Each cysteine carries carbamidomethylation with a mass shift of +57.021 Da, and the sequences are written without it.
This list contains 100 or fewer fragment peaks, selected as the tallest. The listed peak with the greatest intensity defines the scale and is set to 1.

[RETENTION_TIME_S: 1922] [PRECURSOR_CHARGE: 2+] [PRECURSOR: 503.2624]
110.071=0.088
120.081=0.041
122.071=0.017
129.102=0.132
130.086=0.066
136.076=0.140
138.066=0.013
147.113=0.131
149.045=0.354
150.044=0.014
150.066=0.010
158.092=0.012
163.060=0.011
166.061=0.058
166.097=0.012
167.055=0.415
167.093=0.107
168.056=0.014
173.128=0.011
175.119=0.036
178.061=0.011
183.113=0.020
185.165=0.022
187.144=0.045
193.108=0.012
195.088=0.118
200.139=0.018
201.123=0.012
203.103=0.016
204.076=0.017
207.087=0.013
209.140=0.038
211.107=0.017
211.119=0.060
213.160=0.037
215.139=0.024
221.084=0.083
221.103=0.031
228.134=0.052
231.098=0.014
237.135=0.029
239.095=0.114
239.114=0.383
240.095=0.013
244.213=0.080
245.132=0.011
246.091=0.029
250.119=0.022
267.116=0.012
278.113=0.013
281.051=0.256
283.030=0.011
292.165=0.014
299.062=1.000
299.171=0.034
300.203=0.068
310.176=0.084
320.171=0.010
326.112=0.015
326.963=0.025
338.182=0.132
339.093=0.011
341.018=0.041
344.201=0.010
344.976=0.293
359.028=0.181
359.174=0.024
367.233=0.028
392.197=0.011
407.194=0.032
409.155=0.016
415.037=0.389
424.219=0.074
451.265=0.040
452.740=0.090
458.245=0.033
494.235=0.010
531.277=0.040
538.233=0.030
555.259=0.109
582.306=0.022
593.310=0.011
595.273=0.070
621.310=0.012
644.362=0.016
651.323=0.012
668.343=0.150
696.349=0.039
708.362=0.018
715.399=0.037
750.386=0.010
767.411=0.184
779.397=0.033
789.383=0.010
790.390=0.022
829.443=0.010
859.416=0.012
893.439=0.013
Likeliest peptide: THVIMNYK
Probability correct: 0.99
Mods: none
Elemental formula: C45H72N12O12S
Calculated mass: 1004.5113 Da
Precursor error: -1.1 ppm
Explained intensity: 32%
Bond coverage: 7 of 7
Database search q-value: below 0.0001
Neutral mass: 1004.510 Da
Residues whose order the peaks leave open: none
Peak identities:
- b2, 239.114
- y6, 767.411
- y5, 668.343
- imm Y, 136.076
- y1-H2O, 129.102
- b3, 338.182
- y1, 147.113
- y4, 555.259
- y7(2+), 452.740
- imm H, 110.071
- y2, 310.176
- y3, 424.219
- y1-NH3, 130.086
- a2, 211.119
- b4, 451.265
- b6, 696.349
- internal VIMN, 458.245
- y3-NH3, 407.194
- b2-H2O, 221.103
- y4-NH3, 538.233
- internal IMN, 359.174
- b5, 582.306
- internal MNY, 409.155
- y2-H2O, 292.165
- b7, 859.416
- y5-NH3, 651.323
- y6-NH3, 750.386
- b3-H2O, 320.171
- internal VIM, 344.201

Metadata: Sample organism: Entamoeba histolytica HM-1:IMSS. Sample conditions: strain: HM-1:IMSS; material: trophozoites; genotype: empty vector (pEhEx-HA mock); treatment: DSP crosslinking; medium: BIS medium; extract: anti-HA co-immunoprecipitation eluate. The enzyme used for digestion was trypsin. What were the spectra measured on? Orbitrap Fusion Lumos.